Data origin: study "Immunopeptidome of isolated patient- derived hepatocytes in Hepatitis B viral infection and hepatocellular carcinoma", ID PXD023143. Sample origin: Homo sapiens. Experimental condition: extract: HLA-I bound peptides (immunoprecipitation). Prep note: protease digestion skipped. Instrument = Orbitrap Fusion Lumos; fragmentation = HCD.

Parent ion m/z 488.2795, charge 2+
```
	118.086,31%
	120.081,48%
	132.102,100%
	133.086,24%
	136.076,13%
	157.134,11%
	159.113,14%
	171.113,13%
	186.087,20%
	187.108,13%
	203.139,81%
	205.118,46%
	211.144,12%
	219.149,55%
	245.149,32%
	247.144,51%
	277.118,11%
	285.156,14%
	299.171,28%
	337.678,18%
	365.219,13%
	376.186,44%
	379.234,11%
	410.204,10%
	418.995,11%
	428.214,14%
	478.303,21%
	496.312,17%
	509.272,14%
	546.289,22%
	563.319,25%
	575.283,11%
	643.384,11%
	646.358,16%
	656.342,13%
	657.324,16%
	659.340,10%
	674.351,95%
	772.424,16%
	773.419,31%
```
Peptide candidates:
  FVELGQVAL [99%]
Intensity explained: 63%
Bond coverage: 6 of 8
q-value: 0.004
Source protein: Nicastrin (NCSTN, Q92542)
Protein positions: 362-370
Species: Homo sapiens
Precursor neutral mass: 974.544 Da
What each peak is: 132.10 -> y1, 203.14 -> y2, 247.14 -> b2, 376.19 -> b3, 546.29 -> b5, 674.35 -> b6, 773.42 -> b7, 656.34 -> b6-18, 657.32 -> b6-17, 219.15 -> a2, 646.36 -> a6, 171.11 -> int LG, 186.09 -> int GQ, 285.16 -> int GQV, 299.17 -> int LGQ, 428.21 -> int ELGQ, 120.08 -> imm F